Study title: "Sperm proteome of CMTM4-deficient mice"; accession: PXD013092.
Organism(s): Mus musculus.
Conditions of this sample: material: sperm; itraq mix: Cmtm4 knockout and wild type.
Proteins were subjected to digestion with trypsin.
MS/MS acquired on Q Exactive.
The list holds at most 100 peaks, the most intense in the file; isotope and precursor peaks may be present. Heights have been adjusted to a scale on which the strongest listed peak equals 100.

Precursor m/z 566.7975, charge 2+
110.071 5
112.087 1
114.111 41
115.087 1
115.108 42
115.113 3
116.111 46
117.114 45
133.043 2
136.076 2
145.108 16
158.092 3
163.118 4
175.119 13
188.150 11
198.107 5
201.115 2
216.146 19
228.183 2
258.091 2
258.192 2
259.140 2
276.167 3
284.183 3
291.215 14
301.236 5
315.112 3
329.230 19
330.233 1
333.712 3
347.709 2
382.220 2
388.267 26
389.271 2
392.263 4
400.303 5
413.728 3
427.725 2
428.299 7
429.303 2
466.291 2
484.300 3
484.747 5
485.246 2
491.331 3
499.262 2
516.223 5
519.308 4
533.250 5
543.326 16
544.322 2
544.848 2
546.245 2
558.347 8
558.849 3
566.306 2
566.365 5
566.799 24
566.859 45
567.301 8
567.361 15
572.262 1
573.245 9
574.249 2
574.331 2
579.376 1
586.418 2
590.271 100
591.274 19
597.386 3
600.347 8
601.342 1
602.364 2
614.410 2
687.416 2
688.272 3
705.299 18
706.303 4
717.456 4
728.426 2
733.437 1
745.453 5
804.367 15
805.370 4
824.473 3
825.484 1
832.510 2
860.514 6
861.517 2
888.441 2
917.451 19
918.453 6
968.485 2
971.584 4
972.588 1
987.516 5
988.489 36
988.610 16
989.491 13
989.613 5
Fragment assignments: 590.271 -> y5, 116.111 -> reporter ion, 117.114 -> reporter ion, 115.108 -> reporter ion, 114.111 -> reporter ion, 566.799 -> prec++, 216.146 -> b1, 329.230 -> b2, 917.451 -> y8, 591.274 -> y5 M+1, 705.299 -> y6, 543.326 -> b4, 145.108 -> tag ion, 804.367 -> y7, 175.119 -> y1, 188.150 -> a1, 573.245 -> y5-NH3, 600.347 -> b5, 567.301 -> prec++ M+1, 428.299 -> b3, 918.453 -> y8 M+1, 400.303 -> a3, 533.250 -> y4, 516.223 -> y4-NH3, 301.236 -> a2, 706.303 -> y6 M+1, 805.370 -> y7 M+1, 688.272 -> y6-NH3, 276.167 -> y2, 158.092 -> y1-NH3, 115.113 -> reporter ion, 315.112 -> int. GPC(+57.02), 258.091 -> int. PC(+57.02), 259.140 -> y2-NH3, 574.249 -> y5-NH3 M+1, 133.043 -> imm(C(cam)), 429.303 -> b3 M+1, 330.233 -> b2 M+1, 572.262 -> y5-H2O, 112.087 -> imm(R-NH3)
Peptide call: (+144.10)-ALVDGPC(+57.02)TR (99%)
Monoisotopic mass: 1131.5828 Da
Cleavages seen: 7 of 8
Stretches of unproven order: P6-C7